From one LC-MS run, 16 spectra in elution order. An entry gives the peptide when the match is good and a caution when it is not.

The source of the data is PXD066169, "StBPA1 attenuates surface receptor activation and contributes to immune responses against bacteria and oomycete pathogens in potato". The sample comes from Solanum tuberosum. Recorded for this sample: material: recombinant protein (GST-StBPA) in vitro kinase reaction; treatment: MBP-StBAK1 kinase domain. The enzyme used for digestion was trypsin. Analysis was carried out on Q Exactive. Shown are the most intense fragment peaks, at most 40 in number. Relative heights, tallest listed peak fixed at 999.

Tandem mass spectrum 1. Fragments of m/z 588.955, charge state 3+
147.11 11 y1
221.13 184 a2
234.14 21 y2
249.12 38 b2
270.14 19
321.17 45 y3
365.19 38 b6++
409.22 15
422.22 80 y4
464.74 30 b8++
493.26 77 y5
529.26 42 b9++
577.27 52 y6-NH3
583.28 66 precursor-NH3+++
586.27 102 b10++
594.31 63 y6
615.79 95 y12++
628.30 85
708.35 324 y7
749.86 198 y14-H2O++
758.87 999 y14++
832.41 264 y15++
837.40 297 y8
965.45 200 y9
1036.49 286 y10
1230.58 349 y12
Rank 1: TFTK[+57.0215]GHAQENTATSSK
Reliability: 45%
Close rivals: TFTKGH[+57.0215]AQENTATSSK, 25%
The fragments leave the site open.

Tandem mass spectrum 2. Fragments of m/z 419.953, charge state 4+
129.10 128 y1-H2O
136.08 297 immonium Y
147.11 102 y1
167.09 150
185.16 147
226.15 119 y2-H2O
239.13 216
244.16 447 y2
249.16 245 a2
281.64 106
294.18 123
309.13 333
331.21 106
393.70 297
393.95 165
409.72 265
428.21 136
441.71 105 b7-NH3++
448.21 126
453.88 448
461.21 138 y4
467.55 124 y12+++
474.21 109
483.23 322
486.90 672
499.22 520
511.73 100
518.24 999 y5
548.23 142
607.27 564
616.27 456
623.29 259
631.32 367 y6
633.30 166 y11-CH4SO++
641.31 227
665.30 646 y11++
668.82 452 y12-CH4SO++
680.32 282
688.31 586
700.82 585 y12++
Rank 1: YIADK[+57.0215]HNM[+15.9949]LGGC[+57.0215]PK
Reliability: 35%
Close rivals: YIADKH[+57.0215]NM[+15.9949]LGGC[+57.0215]PK, 25%; YIAD[+57.0215]KHNM[+15.9949]LGGC[+57.0215]PK, 10%
The fragments leave the site open.

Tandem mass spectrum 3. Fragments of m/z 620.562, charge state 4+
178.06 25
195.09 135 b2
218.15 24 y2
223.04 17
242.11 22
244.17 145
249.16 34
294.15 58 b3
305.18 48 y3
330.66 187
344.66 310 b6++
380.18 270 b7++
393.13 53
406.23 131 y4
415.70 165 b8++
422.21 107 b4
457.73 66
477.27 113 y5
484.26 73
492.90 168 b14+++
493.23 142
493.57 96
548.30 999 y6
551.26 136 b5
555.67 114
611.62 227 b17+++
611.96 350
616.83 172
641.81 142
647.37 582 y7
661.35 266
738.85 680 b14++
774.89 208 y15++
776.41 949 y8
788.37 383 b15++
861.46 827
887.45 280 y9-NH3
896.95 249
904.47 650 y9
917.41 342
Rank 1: GHVQEHAATSAK[+57.0215]SDVQEVAATSAK
Reliability: 55%
Close rivals: GHVQEHAATSAKSD[+57.0215]VQEVAATSAK, 15%
The fragments leave the site open.

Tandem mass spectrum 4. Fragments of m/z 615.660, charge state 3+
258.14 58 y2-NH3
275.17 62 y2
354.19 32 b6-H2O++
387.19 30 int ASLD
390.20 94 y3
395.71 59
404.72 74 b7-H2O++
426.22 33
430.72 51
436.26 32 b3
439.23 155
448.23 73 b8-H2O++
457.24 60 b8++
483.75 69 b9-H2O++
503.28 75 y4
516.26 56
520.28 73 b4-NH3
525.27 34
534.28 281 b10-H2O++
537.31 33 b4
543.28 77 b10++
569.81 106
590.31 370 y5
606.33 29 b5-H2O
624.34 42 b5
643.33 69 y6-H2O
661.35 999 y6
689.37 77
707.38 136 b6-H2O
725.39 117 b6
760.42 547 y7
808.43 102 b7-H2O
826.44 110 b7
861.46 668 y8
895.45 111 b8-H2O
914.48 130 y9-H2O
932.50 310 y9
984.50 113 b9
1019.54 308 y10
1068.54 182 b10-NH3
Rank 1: HK[+57.0215]ITSTTSATVASLDQK
Reliability: 30%
Close rivals: [+57.0215]-HKITSTTSATVASLDQK, 20%; H[+57.0215]KITSTTSATVASLDQK, 20%
The fragments leave the site open.

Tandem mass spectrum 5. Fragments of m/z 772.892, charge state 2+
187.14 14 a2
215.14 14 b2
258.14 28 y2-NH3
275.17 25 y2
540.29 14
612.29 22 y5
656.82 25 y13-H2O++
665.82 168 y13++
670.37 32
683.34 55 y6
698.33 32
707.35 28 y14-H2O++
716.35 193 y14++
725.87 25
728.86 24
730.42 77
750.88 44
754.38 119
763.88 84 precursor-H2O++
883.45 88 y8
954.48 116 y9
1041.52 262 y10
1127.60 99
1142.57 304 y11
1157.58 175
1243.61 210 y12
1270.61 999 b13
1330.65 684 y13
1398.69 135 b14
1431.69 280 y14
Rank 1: ITSTTSATVASLDQK, carrying a sodium ion in place of a proton (+21.982 Da) at an undetermined site
Reliability: 90%

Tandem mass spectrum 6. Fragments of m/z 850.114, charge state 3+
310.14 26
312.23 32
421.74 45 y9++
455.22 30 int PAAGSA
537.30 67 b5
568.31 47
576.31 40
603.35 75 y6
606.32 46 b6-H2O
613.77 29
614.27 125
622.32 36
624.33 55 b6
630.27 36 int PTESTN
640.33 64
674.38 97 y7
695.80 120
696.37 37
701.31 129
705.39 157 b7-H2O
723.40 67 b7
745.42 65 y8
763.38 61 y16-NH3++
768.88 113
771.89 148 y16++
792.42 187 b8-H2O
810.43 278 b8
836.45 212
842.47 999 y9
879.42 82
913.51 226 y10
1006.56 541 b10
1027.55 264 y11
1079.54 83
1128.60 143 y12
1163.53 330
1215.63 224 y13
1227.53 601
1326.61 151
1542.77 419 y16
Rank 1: [+57.0215]-LPPTASVSPVPTESTNAPAAGSAIQK
Reliability: 60%

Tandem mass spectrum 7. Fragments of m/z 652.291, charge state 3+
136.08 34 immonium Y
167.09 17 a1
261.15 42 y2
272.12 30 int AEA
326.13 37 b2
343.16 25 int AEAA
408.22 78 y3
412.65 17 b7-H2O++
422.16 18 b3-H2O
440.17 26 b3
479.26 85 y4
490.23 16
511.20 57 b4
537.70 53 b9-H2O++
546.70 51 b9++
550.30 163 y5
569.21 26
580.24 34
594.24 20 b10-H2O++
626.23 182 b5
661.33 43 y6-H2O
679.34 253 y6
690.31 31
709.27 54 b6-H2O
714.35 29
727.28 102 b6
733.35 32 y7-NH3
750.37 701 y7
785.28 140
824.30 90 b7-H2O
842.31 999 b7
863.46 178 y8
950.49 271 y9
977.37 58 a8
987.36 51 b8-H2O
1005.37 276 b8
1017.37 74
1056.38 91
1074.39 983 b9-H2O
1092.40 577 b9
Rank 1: H[+57.0215]MNADTDYSIAEAAFNK
Reliability: 50%
Close rivals: [+57.0215]-HMNADTDYSIAEAAFNK, 20%; HM[+57.0215]NADTDYSIAEAAFNK, 5%
The fragments leave the site open.

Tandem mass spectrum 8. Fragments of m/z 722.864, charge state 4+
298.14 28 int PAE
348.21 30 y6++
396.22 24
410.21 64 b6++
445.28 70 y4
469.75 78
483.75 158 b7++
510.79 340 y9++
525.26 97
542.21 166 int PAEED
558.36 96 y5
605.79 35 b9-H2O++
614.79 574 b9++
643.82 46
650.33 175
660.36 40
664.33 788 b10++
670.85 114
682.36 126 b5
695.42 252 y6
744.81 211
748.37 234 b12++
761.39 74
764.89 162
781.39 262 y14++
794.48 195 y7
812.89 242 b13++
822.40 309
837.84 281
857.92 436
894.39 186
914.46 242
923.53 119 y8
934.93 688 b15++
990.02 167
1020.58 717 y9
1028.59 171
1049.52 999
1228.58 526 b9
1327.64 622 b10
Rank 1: RK[+57.0215]PQDHFFDVPAEEDPEVHLGQLK
Reliability: 50%
Close rivals: RKPQD[+57.0215]HFFDVPAEEDPEVHLGQLK, 10%
The fragments leave the site open.

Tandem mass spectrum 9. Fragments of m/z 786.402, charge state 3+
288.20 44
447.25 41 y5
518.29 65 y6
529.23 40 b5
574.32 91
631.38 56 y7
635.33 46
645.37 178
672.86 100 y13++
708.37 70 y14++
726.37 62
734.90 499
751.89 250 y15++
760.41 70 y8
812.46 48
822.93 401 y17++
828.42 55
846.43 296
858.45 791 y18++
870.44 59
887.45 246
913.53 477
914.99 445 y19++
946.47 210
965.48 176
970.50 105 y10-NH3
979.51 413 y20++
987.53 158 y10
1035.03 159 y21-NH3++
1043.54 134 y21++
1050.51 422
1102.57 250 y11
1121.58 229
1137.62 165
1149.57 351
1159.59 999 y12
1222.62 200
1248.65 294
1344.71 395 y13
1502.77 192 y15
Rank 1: GDVQELAAASAK[+57.0215]GDVQELAAASAK
Reliability: 90%
Mods: carbamidomethylation on K12; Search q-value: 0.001

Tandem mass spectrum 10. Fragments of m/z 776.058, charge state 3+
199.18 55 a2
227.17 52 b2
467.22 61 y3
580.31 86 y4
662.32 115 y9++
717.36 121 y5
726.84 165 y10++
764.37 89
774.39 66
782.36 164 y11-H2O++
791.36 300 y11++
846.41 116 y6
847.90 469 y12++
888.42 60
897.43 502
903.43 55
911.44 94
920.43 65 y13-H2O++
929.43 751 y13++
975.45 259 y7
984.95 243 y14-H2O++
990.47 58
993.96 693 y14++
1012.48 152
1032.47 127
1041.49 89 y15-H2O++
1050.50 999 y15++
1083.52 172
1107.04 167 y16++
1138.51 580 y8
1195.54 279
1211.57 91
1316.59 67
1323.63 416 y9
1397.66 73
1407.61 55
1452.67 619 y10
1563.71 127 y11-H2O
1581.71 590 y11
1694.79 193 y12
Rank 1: LLLEYLEEK[+57.0215]YEEHLYER
Reliability: 60%
Close rivals: LLLEYLEEKYEEH[+57.0215]LYER, 5%; LLLEYLEEKYE[+57.0215]EHLYER, 5%
The fragments leave the site open.

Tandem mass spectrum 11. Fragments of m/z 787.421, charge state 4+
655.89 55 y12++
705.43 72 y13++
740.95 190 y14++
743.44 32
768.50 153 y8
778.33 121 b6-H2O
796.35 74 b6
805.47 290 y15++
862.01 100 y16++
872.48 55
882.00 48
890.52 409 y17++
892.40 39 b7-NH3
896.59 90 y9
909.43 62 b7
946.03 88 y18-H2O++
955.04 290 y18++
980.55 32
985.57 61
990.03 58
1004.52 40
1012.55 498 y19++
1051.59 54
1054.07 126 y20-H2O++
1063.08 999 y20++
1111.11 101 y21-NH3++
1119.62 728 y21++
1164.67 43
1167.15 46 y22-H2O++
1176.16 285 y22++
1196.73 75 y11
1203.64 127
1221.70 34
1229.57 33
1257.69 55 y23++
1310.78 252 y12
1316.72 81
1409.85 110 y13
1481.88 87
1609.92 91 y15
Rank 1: EFLENYLLTDEGLEAVNK[+57.0215]DKPLGAVALK
Reliability: 55%
Close rivals: EFLENYLLTDEGLEAVNKD[+57.0215]KPLGAVALK, 15%
The fragments leave the site open.

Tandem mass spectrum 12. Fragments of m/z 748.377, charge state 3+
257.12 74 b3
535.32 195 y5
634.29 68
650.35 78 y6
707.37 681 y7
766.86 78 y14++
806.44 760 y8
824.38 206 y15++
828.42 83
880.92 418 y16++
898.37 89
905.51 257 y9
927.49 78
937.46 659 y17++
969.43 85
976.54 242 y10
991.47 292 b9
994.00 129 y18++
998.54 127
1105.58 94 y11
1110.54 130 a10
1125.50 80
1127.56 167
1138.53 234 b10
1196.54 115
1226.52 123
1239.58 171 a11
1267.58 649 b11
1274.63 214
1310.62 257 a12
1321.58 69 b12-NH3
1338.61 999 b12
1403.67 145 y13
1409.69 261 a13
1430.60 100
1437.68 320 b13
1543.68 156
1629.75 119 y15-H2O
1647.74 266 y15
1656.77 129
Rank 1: AANILLDEEFEAVVGDFGLAK plus a sodium ion in place of a proton (+21.982 Da), site not determined
Reliability: 90%

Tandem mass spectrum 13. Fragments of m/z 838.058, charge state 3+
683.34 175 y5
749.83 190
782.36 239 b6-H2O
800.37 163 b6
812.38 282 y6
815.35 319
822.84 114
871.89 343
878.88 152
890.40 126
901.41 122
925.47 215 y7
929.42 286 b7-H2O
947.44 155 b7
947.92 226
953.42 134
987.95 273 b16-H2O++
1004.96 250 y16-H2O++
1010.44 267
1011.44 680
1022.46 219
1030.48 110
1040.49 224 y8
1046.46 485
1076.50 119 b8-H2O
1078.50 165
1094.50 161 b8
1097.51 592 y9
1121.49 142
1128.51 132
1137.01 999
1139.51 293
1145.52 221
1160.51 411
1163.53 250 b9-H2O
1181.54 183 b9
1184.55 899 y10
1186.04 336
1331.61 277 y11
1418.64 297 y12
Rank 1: EQDIK[+57.0215]EFFSFSGDIEYLEMK
Reliability: 50%
Close rivals: EQD[+57.0215]IKEFFSFSGDIEYLEMK, 10%; EQDIKE[+57.0215]FFSFSGDIEYLEMK, 5%
The fragments leave the site open.

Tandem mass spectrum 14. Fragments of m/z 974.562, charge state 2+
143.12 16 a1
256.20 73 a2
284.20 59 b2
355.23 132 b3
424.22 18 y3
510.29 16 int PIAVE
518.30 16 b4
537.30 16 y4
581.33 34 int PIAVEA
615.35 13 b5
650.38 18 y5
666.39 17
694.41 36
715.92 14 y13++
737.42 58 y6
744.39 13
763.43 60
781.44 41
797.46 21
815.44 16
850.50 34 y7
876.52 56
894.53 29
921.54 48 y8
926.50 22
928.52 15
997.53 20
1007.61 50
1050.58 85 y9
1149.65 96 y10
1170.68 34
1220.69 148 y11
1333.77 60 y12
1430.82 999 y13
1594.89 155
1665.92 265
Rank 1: [+57.0215]-LIAYPIAVEALSLIYNK
Reliability: 70%

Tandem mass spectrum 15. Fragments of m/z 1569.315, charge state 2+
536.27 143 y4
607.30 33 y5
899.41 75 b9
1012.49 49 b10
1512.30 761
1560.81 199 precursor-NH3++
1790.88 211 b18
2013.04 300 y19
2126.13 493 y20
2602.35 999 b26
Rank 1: DPQSAETAVLLSGATIVDQSISIVLAPEYK + a sodium ion in place of a proton (+21.982 Da) (site open)
Reliability: 40%

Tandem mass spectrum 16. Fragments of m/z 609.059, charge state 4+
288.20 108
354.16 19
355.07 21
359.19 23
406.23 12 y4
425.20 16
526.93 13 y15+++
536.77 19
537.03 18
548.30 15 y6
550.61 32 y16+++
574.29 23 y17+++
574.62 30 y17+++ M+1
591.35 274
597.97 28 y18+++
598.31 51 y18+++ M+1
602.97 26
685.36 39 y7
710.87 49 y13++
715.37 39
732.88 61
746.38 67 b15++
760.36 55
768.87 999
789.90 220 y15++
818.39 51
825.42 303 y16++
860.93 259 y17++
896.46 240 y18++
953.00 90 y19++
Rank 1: GDVQELAAASAK[+57.0215]GHVQEHAATSAK
Reliability: 20%
Close rivals: GDVQELAAASAKGH[+57.0215]VQEHAATSAK, 15%
The fragments leave the site open.